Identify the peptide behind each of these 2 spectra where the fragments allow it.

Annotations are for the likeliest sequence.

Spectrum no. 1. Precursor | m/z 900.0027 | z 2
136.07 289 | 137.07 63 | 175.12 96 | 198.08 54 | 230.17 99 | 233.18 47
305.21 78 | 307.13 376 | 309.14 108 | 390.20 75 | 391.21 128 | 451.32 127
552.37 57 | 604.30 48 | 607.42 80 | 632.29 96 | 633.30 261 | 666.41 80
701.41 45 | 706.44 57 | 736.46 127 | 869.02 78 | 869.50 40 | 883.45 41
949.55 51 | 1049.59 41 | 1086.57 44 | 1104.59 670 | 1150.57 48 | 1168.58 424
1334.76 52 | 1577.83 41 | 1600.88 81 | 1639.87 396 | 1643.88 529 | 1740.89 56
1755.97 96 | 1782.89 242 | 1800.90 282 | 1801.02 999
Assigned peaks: y1 at 175.12; y2 at 607.42; y3 at 736.46; y6 at 1049.59; y9 at 1334.76; cleaved tag at 305.21
Possible peptides:
1. (tmtpro)-C(cam)ATITPDEK(tmtpro)R, 90%
Intensity explained: 7% | Bonds covered: 5 of 9 | Order taken from the database: A2-I4, T5-D7

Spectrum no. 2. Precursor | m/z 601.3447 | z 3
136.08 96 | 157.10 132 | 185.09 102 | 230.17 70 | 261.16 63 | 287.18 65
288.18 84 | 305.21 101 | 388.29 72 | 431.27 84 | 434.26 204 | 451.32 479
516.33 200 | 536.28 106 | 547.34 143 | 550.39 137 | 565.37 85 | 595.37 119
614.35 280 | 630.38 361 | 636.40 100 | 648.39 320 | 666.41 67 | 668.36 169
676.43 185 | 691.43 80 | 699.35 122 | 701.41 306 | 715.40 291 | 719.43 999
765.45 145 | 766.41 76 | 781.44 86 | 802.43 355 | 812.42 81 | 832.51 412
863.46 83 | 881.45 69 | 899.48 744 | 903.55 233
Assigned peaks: y1 at 451.32; y3 at 676.43; b2 at 536.28; b3 at 699.35; b5-H2O at 881.45; imm Y at 136.08; cleaved tag at 305.21
Possible peptides:
1. (tmtpro)-AC(cam)YLSINPQK(tmtpro), 75%
2. other, 25%

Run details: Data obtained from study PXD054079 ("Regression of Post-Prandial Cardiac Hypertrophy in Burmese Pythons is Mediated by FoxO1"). Material from Python bivittatus was analysed. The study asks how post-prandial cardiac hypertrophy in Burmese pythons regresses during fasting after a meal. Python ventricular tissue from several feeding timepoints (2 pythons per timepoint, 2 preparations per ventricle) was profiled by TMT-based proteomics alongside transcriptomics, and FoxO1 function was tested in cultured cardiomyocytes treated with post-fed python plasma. Sample details: material: heart ventricle tissue; mixed: pooled feeding timepoints (TMT multiplex). Digestion was done with trypsin. Spectra from Q Exactive HF-X. Fragment m/z values are singly charged equivalents where a charge could be assigned, and as recorded otherwise.